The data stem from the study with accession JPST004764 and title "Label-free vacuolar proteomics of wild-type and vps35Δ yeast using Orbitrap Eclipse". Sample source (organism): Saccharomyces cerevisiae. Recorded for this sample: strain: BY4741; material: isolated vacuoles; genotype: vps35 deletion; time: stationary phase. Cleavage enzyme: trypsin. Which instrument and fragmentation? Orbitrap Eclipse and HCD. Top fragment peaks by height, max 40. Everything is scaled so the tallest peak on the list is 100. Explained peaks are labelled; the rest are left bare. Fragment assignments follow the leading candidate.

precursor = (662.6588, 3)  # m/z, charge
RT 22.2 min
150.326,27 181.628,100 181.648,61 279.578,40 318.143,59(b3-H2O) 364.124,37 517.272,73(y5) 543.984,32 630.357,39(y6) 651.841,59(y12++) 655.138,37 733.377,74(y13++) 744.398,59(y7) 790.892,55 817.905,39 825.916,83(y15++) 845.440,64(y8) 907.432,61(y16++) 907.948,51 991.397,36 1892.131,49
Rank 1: ATYANYNSAK(cam)TNLAAAER
Match probability: 35%
Not ruled out: none